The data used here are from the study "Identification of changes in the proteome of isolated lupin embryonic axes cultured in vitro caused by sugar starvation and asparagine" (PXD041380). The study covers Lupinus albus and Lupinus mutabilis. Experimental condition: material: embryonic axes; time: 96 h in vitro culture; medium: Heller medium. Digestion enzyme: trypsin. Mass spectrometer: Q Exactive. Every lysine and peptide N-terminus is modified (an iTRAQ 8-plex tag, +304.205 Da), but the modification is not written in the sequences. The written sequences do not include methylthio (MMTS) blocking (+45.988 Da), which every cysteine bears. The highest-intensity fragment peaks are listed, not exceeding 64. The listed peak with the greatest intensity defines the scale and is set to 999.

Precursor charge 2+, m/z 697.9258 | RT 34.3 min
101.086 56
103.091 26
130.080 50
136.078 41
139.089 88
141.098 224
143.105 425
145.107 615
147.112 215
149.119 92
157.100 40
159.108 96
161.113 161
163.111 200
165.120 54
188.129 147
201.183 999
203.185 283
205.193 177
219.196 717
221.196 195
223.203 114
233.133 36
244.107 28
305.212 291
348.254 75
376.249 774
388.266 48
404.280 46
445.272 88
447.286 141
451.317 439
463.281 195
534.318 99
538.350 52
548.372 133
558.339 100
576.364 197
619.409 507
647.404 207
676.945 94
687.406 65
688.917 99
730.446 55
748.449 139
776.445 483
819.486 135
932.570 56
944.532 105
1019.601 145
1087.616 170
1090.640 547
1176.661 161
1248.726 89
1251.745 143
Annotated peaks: 451.317 (y1 +K), 619.409 (y3 +PA), 748.449 (y4 +E), 819.486 (y5 +A), 932.570 (y6 +L), 1019.601 (y7 +S), 376.249 (b1 +A), 463.281 (b2 +S), 576.364 (b3 +L), 647.404 (b4 +A), 776.445 (b5 +E), 944.532 (b7 +PA), 730.446 (y4-H2O), 445.272 (b2-H2O), 348.254 (a1), 548.372 (a3), 688.917 (precursor-H2O 2+), 305.212 (cleaved tag)
Best match: ASLAEPAK
Match confidence: very high, 99%
Alternative assignments: nothing close
Formula: C48[13C]14H107N15[15N]2O18
Calculated monoisotopic mass: 1393.8390 Da
Explained intensity: 38%
Backbone bonds with an ion: 6 of 7
Order not shown by the fragments: P6-A7